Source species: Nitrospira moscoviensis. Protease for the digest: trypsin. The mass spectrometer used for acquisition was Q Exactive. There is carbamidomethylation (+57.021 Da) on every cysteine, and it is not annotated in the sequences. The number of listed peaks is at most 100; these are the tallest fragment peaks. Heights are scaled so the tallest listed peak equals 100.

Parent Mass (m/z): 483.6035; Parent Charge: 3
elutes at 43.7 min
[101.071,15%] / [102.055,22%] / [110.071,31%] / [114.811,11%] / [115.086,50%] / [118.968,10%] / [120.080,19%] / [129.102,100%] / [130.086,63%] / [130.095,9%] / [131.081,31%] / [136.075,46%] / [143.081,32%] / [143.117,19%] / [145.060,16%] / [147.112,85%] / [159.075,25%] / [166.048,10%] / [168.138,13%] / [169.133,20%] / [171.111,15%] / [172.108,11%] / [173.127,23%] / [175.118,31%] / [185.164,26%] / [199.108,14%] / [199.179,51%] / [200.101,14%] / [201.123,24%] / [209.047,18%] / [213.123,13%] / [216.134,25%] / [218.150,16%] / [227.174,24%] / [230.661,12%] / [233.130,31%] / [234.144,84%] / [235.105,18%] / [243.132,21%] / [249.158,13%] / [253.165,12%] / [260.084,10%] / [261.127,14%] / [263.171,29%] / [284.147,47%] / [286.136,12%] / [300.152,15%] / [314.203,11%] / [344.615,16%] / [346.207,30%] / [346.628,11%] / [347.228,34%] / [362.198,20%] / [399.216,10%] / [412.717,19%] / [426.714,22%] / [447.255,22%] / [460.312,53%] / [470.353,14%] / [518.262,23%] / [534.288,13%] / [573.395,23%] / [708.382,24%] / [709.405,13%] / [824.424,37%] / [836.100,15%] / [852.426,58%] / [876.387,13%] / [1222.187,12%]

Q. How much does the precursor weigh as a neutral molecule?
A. The neutral mass is 1447.789 Da, from (m/z − 1.00728) × 3.

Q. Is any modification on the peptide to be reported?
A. Yes, the peptide carries oxidation on M1.

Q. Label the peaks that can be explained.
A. 147.112 y1 +K, 234.144 y2 +S, 347.228 y3 +L, 460.312 y4 +L, 230.661 y4 2+, 573.395 y5 +I, 261.127 b2 +M[Oxidation]I, 518.262 b4 +KE, 129.102 y1-H2O, 130.086 y1-NH3, 216.134 y2-H2O, 233.130 a2, 102.055 imm E

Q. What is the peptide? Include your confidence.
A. M[Oxidation]IKEVSGDILLSK (confidence 99%)

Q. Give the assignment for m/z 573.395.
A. m/z 573.395 = y5; the last 5 residues (ILLSK), charge 1+.

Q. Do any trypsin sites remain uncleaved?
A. 1, located after K3.